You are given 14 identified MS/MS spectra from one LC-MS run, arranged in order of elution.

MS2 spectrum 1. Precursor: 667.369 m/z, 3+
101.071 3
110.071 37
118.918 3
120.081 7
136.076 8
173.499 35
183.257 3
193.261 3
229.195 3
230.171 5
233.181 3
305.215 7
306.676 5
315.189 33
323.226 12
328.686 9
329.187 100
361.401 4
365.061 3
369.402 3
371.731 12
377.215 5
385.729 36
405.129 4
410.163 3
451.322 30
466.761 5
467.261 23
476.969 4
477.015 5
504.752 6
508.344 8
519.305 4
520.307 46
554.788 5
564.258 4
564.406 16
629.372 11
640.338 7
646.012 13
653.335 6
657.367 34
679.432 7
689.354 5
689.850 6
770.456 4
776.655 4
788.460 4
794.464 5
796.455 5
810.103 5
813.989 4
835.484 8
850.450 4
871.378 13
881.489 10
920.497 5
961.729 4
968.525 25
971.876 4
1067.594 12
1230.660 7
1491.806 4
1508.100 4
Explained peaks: 451.32 -> y1; 564.41 -> y2; 679.43 -> y3; 794.46 -> y4; 881.49 -> y5; 968.53 -> y6; 1067.59 -> y7; 1230.66 -> y8; 520.31 -> b2; 657.37 -> b3; 329.19 -> b3 2+; 770.46 -> b4; 385.73 -> b4 2+; 467.26 -> b5 2+; 640.34 -> b3-NH3; 377.22 -> b4-NH3 2+; 629.37 -> a3; 405.13 -> internal-SSDD; 110.07 -> immonium H; 136.08 -> immonium Y; 305.22 -> tag ion
ID: [TMTpro]-TNHIYVSSDDIK[TMTpro]
ID confidence: 0.99
Alternatives: none close
PTMs: a TMTpro tag on the N-terminus and a TMTpro tag on K12
Calculated mass: 1999.0872 Da
Matched intensity: 60%

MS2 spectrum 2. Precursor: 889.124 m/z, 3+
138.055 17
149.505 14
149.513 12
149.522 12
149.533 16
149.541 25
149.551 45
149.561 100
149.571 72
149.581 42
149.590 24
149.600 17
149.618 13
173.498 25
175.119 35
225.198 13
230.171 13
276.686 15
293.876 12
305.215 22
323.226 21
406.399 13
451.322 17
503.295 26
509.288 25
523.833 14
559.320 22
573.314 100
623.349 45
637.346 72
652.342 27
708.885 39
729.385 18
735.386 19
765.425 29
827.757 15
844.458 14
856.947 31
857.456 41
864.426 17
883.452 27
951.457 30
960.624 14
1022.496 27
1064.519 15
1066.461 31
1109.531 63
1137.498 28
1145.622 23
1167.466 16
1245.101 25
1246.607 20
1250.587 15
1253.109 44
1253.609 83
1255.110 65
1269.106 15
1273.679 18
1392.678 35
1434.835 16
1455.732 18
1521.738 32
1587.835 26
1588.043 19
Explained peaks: 175.12 -> y1; 735.39 -> y7; 864.43 -> y8; 951.46 -> y9; 1022.50 -> y10; 1109.53 -> y11; 1392.68 -> y14; 509.29 -> b6 2+; 1145.62 -> b7; 573.31 -> b7 2+; 1273.68 -> b8; 637.35 -> b8 2+; 729.39 -> b10 2+; 1064.52 -> b18-H2O 2+; 883.45 -> parent-NH3 3+; 305.22 -> tag ion
ID: [TMTpro]-REEGQLQQPSVSASEGTGLMTR
ID confidence: 0.90
Alternatives: none close
PTMs: a TMTpro tag on the N-terminus
Calculated mass: 2664.3462 Da
Matched intensity: 29%

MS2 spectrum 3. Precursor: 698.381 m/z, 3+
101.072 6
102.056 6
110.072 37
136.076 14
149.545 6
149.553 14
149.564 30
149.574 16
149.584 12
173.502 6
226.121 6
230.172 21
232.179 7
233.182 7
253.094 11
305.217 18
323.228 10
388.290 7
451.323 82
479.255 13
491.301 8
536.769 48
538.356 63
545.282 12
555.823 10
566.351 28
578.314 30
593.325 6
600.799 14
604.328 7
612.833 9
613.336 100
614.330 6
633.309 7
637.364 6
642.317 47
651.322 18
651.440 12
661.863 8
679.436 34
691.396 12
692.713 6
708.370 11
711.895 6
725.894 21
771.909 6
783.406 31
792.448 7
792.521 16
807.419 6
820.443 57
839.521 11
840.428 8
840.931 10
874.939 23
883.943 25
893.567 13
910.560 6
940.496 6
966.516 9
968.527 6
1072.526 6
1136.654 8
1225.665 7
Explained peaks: 451.32 -> y1; 566.35 -> y2; 679.44 -> y3; 792.52 -> y4; 893.57 -> y5; 1136.65 -> y7; 637.36 -> y8 2+; 578.31 -> b3; 691.40 -> b4; 820.44 -> b5; 479.26 -> b6 2+; 1072.53 -> b7; 536.77 -> b7 2+; 600.80 -> b8 2+; 651.32 -> b9 2+; 807.42 -> y11-NH3 2+; 642.32 -> b9-H2O 2+; 792.45 -> a5; 692.71 -> parent-NH3 3+; 253.09 -> internal-HD; 101.07 -> immonium Q; 102.06 -> immonium E; 110.07 -> immonium H; 305.22 -> tag ion
ID: [TMTpro]-SADLEHDQTLLDK[TMTpro]
ID confidence: 0.99
Alternatives: none close
PTMs: a TMTpro tag on the N-terminus and a TMTpro tag on K13
Calculated mass: 2092.1297 Da
Matched intensity: 47%

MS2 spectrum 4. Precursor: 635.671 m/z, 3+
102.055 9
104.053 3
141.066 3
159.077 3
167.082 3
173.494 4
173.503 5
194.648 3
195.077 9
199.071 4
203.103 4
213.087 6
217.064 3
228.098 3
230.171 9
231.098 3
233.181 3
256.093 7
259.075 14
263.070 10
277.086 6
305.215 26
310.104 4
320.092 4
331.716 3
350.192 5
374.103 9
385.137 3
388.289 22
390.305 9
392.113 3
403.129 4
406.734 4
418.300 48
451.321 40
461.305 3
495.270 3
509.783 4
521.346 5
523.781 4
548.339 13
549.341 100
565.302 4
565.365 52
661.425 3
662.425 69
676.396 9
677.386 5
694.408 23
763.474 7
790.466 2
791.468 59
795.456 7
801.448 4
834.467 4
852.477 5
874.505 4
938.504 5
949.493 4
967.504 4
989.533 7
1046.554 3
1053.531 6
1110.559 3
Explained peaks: 451.32 -> y1; 565.37 -> y2; 694.41 -> y3; 795.46 -> y4; 852.48 -> y5; 967.50 -> y6; 418.30 -> b1; 549.34 -> b2; 662.43 -> b3; 791.47 -> b4; 938.50 -> b5; 1053.53 -> b6; 1110.56 -> b7; 548.34 -> y2-NH3; 676.40 -> y3-H2O; 677.39 -> y3-NH3; 834.47 -> y5-H2O; 949.49 -> y6-H2O; 874.51 -> b5-CH4SO; 989.53 -> b6-CH4SO; 1046.55 -> b7-CH4SO; 390.31 -> a1; 521.35 -> a2; 763.47 -> a4; 141.07 -> internal-GT-H2O; 159.08 -> internal-GT; 203.10 -> internal-TE-CO; 213.09 -> internal-TE-H2O; 231.10 -> internal-TE; 259.08 -> internal-EM[Oxidation]-H2O; 263.07 -> internal-M[Oxidation]D; 277.09 -> internal-EM[Oxidation]; 320.09 -> internal-M[Oxidation]DG; 374.10 -> internal-EM[Oxidation]D-H2O; 392.11 -> internal-EM[Oxidation]D; 102.06 -> immonium E; 104.05 -> immonium M; 305.22 -> tag ion
ID: [TMTpro]-LMIEM[Oxidation]DGTENK[TMTpro]
ID confidence: 0.99
Alternatives: none close
PTMs: a TMTpro tag on the N-terminus, oxidation on M5 and a TMTpro tag on K11
Calculated mass: 1903.9880 Da
Matched intensity: 83%

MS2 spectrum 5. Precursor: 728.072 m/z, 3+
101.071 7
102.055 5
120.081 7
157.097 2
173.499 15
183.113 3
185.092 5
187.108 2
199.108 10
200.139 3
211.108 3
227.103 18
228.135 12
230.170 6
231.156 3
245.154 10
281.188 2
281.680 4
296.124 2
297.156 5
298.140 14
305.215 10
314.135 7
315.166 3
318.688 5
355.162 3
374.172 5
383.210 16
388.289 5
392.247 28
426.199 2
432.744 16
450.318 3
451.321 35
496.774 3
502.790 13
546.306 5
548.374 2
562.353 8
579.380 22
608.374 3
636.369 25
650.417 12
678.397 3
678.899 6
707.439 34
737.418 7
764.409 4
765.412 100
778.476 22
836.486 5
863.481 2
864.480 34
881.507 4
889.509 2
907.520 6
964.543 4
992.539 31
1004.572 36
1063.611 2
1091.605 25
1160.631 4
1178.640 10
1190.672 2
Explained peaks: 451.32 -> y1; 579.38 -> y2; 650.42 -> y3; 707.44 -> y4; 778.48 -> y5; 907.52 -> y6; 1004.57 -> y7; 502.79 -> y7 2+; 546.31 -> y8 2+; 1190.67 -> y9; 392.25 -> b1; 636.37 -> b3; 765.41 -> b4; 864.48 -> b5; 992.54 -> b6; 1091.61 -> b7; 1178.64 -> b8; 562.35 -> y2-NH3; 281.68 -> y2-NH3 2+; 889.51 -> y6-H2O; 1160.63 -> b8-H2O; 608.37 -> a3; 737.42 -> a4; 836.49 -> a5; 964.54 -> a6; 1063.61 -> a7; 157.10 -> internal-SP-CO; 185.09 -> internal-SP; 187.11 -> internal-VS; 199.11 -> internal-PE-CO; 200.14 -> internal-VQ-CO; 227.10 -> internal-PE; 228.14 -> internal-VQ; 296.12 -> internal-SPE-H2O; 297.16 -> internal-QVS-H2O; 298.14 -> internal-PEA; 314.14 -> internal-SPE; 315.17 -> internal-QVS; 355.16 -> internal-PEAG; 374.17 -> internal-PFE; 426.20 -> internal-PEAGA; 101.07 -> immonium Q; 102.06 -> immonium E; 120.08 -> immonium F; 305.22 -> tag ion
ID: [TMTpro]-SPFEVQVSPEAGAQK[TMTpro]
ID confidence: 0.99
Alternatives: none close
PTMs: a TMTpro tag on the N-terminus and a TMTpro tag on K15
Calculated mass: 2181.1927 Da
Matched intensity: 84%

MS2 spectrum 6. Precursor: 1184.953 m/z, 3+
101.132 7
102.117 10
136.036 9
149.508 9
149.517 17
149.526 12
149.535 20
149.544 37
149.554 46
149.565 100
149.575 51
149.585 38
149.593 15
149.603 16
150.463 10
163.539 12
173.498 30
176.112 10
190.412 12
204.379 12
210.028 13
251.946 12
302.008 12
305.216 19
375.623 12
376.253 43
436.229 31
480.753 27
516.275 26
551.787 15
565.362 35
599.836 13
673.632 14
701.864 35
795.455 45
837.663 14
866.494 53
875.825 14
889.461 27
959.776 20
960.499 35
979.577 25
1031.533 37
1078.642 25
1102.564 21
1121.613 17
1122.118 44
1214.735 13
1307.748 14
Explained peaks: 565.36 -> y2; 795.46 -> y4; 866.49 -> y5; 979.58 -> y6; 1078.64 -> y7; 1307.75 -> y9; 376.25 -> b1; 889.46 -> b6; 960.50 -> b7; 1031.53 -> b8; 1102.56 -> b9; 305.22 -> tag ion
ID: [TMTpro]-APEASEAAATQASPTTQLSETQVLATENK[TMTpro]
ID confidence: 0.90
Alternatives: none close
PTMs: a TMTpro tag on the N-terminus and a TMTpro tag on K29
Calculated mass: 3551.8452 Da
Matched intensity: 32%

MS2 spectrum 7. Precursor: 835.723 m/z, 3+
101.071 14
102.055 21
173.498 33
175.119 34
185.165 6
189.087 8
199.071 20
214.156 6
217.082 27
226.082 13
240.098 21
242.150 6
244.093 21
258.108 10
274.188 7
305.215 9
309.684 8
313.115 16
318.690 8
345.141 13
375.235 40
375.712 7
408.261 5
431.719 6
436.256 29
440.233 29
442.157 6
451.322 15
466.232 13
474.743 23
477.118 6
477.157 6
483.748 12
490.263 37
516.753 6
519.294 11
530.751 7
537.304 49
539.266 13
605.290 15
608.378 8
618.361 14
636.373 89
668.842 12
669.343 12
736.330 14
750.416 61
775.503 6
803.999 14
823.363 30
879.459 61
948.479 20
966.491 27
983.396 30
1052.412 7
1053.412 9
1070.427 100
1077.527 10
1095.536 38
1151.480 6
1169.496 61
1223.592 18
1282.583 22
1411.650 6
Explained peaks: 175.12 -> y1; 274.19 -> y2; 375.24 -> y3; 490.26 -> y4; 605.29 -> y5; 736.33 -> y6; 823.36 -> y7; 983.40 -> y8; 1070.43 -> y9; 1169.50 -> y10; 1282.58 -> y11; 436.26 -> b1; 537.30 -> b2; 636.37 -> b3; 750.42 -> b4; 879.46 -> b5; 966.49 -> b6; 1095.54 -> b7; 1223.59 -> b8; 1052.41 -> y9-H2O; 1151.48 -> y10-H2O; 519.29 -> b2-H2O; 618.36 -> b3-H2O; 948.48 -> b6-H2O; 1077.53 -> b7-H2O; 408.26 -> a1; 608.38 -> a3; 189.09 -> internal-ES-CO; 199.07 -> internal-ES-H2O; 214.16 -> internal-QL-CO; 217.08 -> internal-ES; 226.08 -> internal-NE-H2O; 240.10 -> internal-EQ-H2O; 242.15 -> internal-QL; 244.09 -> internal-NE; 258.11 -> internal-EQ; 345.14 -> internal-SEQ; 101.07 -> immonium Q; 102.06 -> immonium E; 305.22 -> tag ion; 1053.41 -> y9-H2O isotope
ID: [TMTpro]-MTVNESEQLVSC[Carbamidomethyl]SMDDTVR
ID confidence: 0.99
Alternatives: none close
PTMs: a TMTpro tag on the N-terminus and carbamidomethylation on C12
Calculated mass: 2504.1518 Da
Matched intensity: 80%

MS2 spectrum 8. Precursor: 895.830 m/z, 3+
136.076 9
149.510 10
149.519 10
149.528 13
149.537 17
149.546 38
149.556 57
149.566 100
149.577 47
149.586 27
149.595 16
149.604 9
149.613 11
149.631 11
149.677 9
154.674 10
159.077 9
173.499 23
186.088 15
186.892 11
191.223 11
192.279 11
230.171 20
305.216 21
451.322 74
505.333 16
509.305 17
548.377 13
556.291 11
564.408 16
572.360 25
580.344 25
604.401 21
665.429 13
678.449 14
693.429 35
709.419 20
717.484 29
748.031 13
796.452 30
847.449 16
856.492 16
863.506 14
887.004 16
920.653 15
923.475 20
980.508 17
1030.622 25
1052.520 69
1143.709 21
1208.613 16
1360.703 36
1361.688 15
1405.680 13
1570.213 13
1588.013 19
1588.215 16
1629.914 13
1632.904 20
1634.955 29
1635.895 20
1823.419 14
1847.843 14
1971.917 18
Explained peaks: 451.32 -> y1; 709.42 -> y5; 796.45 -> y6; 604.40 -> b3; 717.48 -> b4; 1030.62 -> b7; 1143.71 -> b8; 305.22 -> tag ion
ID: [TMTpro]-VVTLQGQIIEQSGTMSGGGSK[TMTpro]
ID confidence: 0.90
Alternatives: none close
PTMs: a TMTpro tag on the N-terminus and a TMTpro tag on K21
Calculated mass: 2684.4664 Da
Matched intensity: 17%

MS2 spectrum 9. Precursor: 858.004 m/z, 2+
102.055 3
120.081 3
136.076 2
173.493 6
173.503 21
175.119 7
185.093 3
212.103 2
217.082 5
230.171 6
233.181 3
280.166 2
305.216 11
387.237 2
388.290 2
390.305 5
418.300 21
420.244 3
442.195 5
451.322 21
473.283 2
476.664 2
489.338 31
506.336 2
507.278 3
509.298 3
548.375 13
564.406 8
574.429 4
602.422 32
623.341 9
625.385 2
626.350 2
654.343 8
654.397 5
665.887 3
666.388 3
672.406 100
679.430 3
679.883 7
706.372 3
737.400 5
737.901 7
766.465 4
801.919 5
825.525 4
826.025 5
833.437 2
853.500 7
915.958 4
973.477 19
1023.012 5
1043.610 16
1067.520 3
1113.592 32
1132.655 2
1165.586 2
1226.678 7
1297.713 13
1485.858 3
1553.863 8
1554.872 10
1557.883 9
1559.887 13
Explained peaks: 175.12 -> y1; 672.41 -> y6; 1113.59 -> y10; 1226.68 -> y11; 1297.71 -> y12; 418.30 -> b1; 489.34 -> b2; 602.42 -> b3; 1043.61 -> b7; 654.40 -> y6-H2O; 390.31 -> a1; 574.43 -> a3; 185.09 -> internal-PS; 217.08 -> internal-TD; 442.20 -> internal-PQTD; 305.22 -> tag ion
ID: [TMTpro]-LALPQTDPSLLSR
ID confidence: 0.90
Alternatives: none close
PTMs: a TMTpro tag on the N-terminus
Calculated mass: 1713.9950 Da
Matched intensity: 53%

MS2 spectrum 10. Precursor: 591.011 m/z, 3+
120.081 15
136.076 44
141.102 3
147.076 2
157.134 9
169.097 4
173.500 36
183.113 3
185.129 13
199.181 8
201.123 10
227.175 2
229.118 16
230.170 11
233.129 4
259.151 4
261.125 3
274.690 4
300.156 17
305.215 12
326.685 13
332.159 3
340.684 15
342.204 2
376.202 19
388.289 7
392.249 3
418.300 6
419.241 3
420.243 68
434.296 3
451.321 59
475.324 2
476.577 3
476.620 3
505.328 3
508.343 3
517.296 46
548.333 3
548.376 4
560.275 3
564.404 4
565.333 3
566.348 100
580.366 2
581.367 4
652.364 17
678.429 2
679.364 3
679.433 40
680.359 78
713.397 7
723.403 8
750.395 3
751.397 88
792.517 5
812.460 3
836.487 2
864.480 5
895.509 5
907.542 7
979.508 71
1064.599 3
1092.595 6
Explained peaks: 451.32 -> y1; 566.35 -> y2; 679.43 -> y3; 792.52 -> y4; 907.54 -> y5; 420.24 -> b1; 517.30 -> b2; 680.36 -> b3; 751.40 -> b4; 864.48 -> b5; 979.51 -> b6; 1092.60 -> b7; 434.30 -> y1-NH3; 548.33 -> y2-H2O; 392.25 -> a1; 652.36 -> a3; 723.40 -> a4; 836.49 -> a5; 1064.60 -> a7; 157.13 -> internal-AL-CO; 185.13 -> internal-AL; 199.18 -> internal-LI-CO; 201.12 -> internal-LD-CO; 227.18 -> internal-LI; 229.12 -> internal-LD; 233.13 -> internal-PY-CO; 261.13 -> internal-PY; 300.16 -> internal-ALD; 332.16 -> internal-PYA; 342.20 -> internal-LDL; 560.28 -> internal-PYALD; 136.08 -> immonium Y; 305.22 -> tag ion
ID: [TMTpro]-DPYALDLIDK[TMTpro]
ID confidence: 0.99
Alternatives: none close
PTMs: a TMTpro tag on the N-terminus and a TMTpro tag on K10
Calculated mass: 1770.0060 Da
Matched intensity: 79%

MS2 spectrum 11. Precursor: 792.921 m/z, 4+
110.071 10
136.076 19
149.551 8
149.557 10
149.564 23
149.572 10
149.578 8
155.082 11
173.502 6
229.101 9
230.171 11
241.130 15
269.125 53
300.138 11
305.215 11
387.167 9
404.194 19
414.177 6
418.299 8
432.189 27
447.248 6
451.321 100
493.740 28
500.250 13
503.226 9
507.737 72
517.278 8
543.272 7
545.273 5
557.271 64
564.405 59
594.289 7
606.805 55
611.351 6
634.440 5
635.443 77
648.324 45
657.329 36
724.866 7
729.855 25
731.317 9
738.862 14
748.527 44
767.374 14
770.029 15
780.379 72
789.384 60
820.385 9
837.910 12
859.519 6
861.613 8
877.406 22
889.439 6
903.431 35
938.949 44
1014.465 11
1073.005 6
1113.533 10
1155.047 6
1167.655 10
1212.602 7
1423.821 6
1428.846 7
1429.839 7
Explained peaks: 451.32 -> y1; 564.41 -> y2; 635.44 -> y3; 748.53 -> y4; 861.61 -> y5; 594.29 -> b2; 820.39 -> b4; 877.41 -> b5; 1014.47 -> b6; 507.74 -> b6 2+; 1113.53 -> b7; 557.27 -> b7 2+; 1212.60 -> b8; 606.81 -> b8 2+; 657.33 -> b9 2+; 738.86 -> b10 2+; 789.38 -> b11 2+; 837.91 -> b12 2+; 903.43 -> b13 2+; 938.95 -> b14 2+; 1073.01 -> b17 2+; 648.32 -> b9-H2O 2+; 729.86 -> b10-H2O 2+; 780.38 -> b11-H2O 2+; 155.08 -> internal-PG; 229.10 -> internal-PM; 269.13 -> internal-PGN; 300.14 -> internal-PMA; 432.19 -> internal-PGNY; 545.27 -> internal-PGNYL; 110.07 -> immonium H; 136.08 -> immonium Y; 305.22 -> tag ion
ID: [TMTpro]-EC[Carbamidomethyl]PEGHVVTYTPMAPGNYLIAIK[TMTpro]
ID confidence: 0.99
Alternatives: none close
PTMs: a TMTpro tag on the N-terminus, carbamidomethylation on C2 and a TMTpro tag on K23
Calculated mass: 3167.6645 Da
Matched intensity: 77%

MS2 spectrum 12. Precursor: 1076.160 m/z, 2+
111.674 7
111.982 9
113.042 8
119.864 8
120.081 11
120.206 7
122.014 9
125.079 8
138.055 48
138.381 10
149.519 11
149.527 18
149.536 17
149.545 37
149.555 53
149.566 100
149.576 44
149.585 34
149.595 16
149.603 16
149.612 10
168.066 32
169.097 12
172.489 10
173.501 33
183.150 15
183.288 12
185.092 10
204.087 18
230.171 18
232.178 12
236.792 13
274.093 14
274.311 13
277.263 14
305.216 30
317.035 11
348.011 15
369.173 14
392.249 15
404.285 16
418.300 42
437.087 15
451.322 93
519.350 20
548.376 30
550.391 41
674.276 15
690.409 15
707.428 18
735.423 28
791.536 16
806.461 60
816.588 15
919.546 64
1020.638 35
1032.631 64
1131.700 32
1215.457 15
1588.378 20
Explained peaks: 451.32 -> y1; 550.39 -> y2; 791.54 -> y4; 1020.64 -> y6; 418.30 -> b1; 519.35 -> b2; 735.42 -> b4; 806.46 -> b5; 919.55 -> b6; 1032.63 -> b7; 1131.70 -> b8; 707.43 -> a4; 305.22 -> tag ion
ID: [TMTpro]-ITSEALLVTQQLVK[TMTpro]
ID confidence: 0.90
Alternatives: none close
PTMs: a TMTpro tag on the N-terminus and a TMTpro tag on K14
Calculated mass: 2150.3172 Da
Matched intensity: 38%

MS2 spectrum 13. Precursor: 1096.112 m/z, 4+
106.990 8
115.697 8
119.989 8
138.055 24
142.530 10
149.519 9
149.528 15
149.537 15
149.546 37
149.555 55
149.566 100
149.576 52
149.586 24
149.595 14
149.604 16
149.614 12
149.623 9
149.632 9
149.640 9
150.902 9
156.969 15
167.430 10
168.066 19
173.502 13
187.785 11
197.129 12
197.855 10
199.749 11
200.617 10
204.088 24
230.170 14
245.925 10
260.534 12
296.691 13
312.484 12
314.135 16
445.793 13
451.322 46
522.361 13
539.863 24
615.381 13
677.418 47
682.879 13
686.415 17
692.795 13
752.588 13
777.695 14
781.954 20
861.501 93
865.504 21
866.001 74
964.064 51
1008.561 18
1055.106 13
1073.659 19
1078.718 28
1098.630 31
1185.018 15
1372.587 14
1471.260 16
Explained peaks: 451.32 -> y1; 677.42 -> y3; 861.50 -> y5; 1008.56 -> y6; 1078.72 -> b4; 539.86 -> b4 2+; 781.95 -> b9 2+; 866.00 -> b11 2+; 964.06 -> b13 2+; 1055.11 -> b15-H2O 2+; 1098.63 -> b16-H2O 2+; 314.14 -> internal-PTD
ID: [TMTpro]-K[TMTpro]ILDPNSGEPAPVLSSPTPTDLSTFLSFPSPEK[TMTpro]
ID confidence: 0.90
Alternatives: none close
PTMs: a TMTpro tag on the N-terminus, a TMTpro tag on K1 and a TMTpro tag on K33
Calculated mass: 4380.3926 Da
Matched intensity: 36%

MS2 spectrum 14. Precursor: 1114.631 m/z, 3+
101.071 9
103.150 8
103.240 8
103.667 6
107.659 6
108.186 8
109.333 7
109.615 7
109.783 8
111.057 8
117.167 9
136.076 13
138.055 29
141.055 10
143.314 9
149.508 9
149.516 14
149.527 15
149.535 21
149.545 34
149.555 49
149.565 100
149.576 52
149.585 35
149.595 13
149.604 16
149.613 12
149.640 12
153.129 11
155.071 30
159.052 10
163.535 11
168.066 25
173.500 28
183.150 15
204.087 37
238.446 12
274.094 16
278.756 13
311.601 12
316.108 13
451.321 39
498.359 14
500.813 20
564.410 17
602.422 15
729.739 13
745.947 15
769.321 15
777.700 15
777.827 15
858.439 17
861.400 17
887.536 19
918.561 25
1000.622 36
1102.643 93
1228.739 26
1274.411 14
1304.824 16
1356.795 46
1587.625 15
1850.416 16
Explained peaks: 451.32 -> y1; 564.41 -> y2; 918.56 -> y5; 1102.64 -> y7; 602.42 -> b3; 887.54 -> b6; 1000.62 -> b7; 1228.74 -> b9; 1356.80 -> b10; 101.07 -> immonium Q
ID: [TMTpro]-AILGPMLLDQPLDGVTTSLPSPEQLK[TMTpro]
ID confidence: 0.90
Alternatives: none close
PTMs: a TMTpro tag on the N-terminus and a TMTpro tag on K26
Calculated mass: 3340.8813 Da
Matched intensity: 26%

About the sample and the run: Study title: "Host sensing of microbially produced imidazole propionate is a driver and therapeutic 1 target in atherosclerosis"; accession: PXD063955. Sample source (organism): Mus musculus. Peptides were generated by digestion with trypsin. Instrument used: Orbitrap Fusion. Fragmentation used: HCD.